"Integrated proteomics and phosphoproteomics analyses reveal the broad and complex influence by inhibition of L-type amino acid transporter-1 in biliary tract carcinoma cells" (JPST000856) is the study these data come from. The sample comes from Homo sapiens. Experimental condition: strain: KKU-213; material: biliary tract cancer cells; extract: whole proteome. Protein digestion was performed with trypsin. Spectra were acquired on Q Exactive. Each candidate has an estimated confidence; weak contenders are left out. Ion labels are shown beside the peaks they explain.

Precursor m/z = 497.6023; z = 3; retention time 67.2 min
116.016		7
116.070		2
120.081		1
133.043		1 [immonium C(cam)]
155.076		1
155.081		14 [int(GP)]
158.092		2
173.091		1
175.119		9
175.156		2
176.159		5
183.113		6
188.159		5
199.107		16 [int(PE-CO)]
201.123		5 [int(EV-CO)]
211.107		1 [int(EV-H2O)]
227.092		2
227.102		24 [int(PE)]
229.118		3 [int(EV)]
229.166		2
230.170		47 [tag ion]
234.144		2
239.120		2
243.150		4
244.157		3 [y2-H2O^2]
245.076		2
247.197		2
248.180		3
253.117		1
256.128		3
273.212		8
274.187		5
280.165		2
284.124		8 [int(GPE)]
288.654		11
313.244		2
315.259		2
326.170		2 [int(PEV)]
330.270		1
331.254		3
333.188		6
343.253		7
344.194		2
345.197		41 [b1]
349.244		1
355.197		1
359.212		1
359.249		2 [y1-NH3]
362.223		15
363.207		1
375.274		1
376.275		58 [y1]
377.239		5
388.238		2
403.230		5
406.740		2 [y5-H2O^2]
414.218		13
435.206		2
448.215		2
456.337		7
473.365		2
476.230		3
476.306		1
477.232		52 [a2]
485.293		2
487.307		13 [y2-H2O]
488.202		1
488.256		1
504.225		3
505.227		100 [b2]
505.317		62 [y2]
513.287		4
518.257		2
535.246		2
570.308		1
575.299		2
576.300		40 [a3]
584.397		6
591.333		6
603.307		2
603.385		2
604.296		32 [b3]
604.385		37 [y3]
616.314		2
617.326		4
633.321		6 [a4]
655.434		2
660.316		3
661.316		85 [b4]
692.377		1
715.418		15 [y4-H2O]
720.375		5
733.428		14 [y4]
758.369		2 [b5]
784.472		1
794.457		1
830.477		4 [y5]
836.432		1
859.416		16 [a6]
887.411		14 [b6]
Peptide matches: {"[+229.1629]-DC[+57.0215]VGPEVEK[+229.1629]": "99%"}
Calculated monoisotopic mass: 1489.7852 Da
Cleavages seen: 8 of 8
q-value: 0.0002
Taxon: Homo sapiens
Precursor neutral mass: 1489.785 Da
Order not shown by the fragments: none